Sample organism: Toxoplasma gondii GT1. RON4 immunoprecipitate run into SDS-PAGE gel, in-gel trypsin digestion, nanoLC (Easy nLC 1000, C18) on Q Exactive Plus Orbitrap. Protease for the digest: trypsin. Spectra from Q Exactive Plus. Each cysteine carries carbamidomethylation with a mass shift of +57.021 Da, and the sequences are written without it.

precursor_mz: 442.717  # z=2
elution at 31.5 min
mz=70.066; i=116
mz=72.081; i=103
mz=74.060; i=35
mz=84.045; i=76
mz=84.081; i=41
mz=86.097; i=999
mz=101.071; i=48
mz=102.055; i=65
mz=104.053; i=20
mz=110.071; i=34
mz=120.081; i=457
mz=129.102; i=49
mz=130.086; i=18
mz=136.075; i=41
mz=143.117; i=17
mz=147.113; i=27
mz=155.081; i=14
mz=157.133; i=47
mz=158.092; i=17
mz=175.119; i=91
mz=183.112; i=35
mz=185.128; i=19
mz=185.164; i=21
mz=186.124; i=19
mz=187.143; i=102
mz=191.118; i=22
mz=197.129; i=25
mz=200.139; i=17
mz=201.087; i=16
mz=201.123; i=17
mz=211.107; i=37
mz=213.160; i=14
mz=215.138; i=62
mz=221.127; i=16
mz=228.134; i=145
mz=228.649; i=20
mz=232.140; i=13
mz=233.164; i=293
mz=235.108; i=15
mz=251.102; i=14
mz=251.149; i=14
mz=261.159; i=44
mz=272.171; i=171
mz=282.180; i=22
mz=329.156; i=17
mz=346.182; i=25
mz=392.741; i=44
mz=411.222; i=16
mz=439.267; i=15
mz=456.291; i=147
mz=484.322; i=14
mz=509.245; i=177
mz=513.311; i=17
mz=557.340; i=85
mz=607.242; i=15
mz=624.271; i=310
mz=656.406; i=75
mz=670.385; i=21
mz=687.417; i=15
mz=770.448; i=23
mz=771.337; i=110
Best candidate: LFDYNGR - almost certain, 99%
Calculated monoisotopic mass: 883.4188 Da
Bonds covered: 6 of 6
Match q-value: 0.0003
Protein's organism: Toxoplasma gondii
Precursor neutral mass: 883.419 Da
Order not shown by the fragments: none
Interpreted peaks:
imm. L/I	86.097
imm. F	120.081
y5	624.271
a2	233.164
y4	509.245
y6	771.337
y1	175.119
b2	261.159
imm. Y	136.075
y3	346.182
y1-NH3	158.092
y3-NH3	329.156
y5-NH3	607.242
y2	232.140